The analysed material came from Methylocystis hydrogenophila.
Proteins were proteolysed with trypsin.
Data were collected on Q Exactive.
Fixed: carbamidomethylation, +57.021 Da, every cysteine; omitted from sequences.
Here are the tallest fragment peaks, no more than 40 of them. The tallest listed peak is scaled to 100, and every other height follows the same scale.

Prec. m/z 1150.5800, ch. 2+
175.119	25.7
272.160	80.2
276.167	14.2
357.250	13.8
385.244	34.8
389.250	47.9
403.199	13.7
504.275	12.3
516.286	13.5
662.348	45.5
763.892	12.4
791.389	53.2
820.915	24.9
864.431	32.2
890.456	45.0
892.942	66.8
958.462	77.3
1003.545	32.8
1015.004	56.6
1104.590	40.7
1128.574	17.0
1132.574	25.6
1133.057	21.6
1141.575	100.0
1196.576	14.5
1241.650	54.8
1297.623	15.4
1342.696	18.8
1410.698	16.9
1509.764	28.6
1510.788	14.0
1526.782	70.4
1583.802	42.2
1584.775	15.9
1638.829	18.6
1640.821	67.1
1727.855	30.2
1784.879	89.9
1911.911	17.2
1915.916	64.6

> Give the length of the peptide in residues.
23 residues in total.

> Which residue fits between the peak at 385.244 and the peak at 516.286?
They sit 131.042 apart, and that matches methionine (M) (residue mass 131.040).

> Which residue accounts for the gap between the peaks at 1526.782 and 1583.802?
The residue matching the gap of 57.020 is glycine (G), residue mass 57.021.

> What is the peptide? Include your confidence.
{"TGIIMGSGGPSTHTLVESADITR": "firm, 99%"}

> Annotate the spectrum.
precursor-H2O^2 1141.575, y18 1784.879, b3 272.160, b11 958.462, y14 1526.782, y16 1640.821, y18^2 892.942, y19 1915.916, y20^2 1015.004, y11 1241.650, y7 791.389, y3 389.250, y6 662.348, y8 890.456, y15 1583.802, y10 1104.590, b4 385.244, y9 1003.545, y17^2 864.431, y17 1727.855, b16 1509.764, y1 175.119, y16^2 820.915, y12 1342.696, b17 1638.829, b20 1911.911, b15 1410.698, b14 1297.623, b13 1196.576, y2 276.167, a4 357.250, b5 516.286, y14^2 763.892, y4 504.275

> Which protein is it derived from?
3-oxoacyl-[acyl-carrier-protein] synthase 1 (EHO51_13860, A0A3G8M7Y8, Methylocystis rosea), residues 98 to 120 (shared; other genes: 1).

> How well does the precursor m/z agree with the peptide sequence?
Taking 1150.5812 as the calculated m/z, the error equals -1.0 ppm.

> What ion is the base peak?
m/z 1141.575 is labelled precursor-H2O^2, which refers to the whole peptide after loss of water.

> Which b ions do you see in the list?
b3, b4, b5, b11, b13, b14, b15, b16, b17 and b20.